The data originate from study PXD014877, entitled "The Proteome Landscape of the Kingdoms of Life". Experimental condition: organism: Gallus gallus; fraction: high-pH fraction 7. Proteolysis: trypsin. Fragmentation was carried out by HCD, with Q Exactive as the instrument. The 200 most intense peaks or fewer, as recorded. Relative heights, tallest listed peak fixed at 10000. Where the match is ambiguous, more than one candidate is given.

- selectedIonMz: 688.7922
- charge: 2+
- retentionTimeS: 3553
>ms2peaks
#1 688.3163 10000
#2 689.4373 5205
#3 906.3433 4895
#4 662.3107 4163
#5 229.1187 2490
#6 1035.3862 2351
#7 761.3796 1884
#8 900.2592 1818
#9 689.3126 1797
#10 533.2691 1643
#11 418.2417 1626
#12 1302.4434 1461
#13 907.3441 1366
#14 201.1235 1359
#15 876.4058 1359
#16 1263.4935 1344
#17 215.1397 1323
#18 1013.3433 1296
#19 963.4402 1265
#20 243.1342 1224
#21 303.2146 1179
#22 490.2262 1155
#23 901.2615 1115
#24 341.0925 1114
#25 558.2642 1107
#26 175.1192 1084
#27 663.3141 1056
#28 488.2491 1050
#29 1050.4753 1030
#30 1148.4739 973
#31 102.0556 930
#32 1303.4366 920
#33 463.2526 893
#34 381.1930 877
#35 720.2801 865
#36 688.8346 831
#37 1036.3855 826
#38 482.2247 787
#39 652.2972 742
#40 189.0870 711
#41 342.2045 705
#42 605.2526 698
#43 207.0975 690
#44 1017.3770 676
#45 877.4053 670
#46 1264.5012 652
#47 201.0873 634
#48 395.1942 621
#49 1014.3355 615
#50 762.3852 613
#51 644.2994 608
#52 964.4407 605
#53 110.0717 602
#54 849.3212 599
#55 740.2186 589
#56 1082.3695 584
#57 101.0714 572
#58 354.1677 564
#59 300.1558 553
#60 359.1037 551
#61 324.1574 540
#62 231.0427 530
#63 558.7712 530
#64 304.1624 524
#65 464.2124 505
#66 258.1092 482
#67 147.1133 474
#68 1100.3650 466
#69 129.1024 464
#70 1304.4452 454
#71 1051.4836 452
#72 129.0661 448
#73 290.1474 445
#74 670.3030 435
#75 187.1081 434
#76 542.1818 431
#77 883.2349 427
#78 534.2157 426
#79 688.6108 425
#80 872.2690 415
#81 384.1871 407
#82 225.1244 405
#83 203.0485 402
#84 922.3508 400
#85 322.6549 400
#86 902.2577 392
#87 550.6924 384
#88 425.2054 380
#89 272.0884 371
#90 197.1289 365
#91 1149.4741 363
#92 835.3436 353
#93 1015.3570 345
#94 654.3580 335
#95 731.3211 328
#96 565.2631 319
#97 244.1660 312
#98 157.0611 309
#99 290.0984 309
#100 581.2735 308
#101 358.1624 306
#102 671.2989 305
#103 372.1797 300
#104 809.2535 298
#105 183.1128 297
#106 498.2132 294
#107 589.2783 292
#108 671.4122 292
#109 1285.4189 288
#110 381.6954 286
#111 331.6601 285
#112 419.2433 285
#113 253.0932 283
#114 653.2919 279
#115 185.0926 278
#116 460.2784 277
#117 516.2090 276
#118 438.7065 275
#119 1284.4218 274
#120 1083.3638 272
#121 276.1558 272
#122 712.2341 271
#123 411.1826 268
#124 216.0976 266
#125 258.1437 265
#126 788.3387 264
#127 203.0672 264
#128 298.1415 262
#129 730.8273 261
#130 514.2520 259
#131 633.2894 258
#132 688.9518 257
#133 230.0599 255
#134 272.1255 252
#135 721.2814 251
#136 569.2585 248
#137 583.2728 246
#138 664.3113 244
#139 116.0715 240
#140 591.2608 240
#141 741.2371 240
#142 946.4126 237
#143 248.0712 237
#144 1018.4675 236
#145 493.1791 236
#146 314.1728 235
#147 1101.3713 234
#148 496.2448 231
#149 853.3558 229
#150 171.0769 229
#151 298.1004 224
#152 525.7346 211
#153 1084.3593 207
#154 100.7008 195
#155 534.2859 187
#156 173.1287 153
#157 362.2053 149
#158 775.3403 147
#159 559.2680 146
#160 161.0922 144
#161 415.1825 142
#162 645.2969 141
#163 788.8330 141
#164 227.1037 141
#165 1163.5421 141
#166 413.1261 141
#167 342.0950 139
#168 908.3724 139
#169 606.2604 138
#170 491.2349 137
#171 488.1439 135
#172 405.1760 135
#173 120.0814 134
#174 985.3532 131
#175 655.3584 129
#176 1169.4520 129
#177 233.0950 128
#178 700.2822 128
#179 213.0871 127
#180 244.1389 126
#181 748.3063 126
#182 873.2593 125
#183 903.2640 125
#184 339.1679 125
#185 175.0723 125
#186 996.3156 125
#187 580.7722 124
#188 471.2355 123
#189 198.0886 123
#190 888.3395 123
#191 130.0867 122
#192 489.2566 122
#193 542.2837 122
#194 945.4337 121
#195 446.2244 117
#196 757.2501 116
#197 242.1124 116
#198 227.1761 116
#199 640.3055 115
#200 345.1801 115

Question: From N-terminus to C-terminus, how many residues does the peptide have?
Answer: It contains 12 residues.

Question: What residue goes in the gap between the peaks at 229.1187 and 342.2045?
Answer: The peaks are 113.0858 apart, matching leucine or isoleucine (L/I) with residue mass 113.0841.

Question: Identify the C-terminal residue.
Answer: Arginine [R].

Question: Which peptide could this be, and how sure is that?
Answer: {"IDLEGEDDGEER": "very high"}

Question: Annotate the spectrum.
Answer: 102.0556: immonium E, 175.1192: y1, 201.1235: a2, 229.1187: b2, 300.1558: int. LEG, 304.1624: y2, 342.2045: b3, 358.1624: int. DLE, 415.1825: int. DLEG, 490.2262: y4, 605.2526: y5, 606.2604: y5 M+1, 720.2801: y6, 721.2814: y6 M+1, 849.3212: y7, 888.3395: y8-18, 906.3433: y8, 907.3441: y8 M+1, 1017.3770: y9-18, 1035.3862: y9, 1036.3855: y9 M+1, 1148.4739: y10, 1149.4741: y10 M+1, 1263.4935: y11, 1264.5012: y11 M+1

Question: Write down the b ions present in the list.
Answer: b2 and b3.

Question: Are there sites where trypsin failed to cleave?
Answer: None present.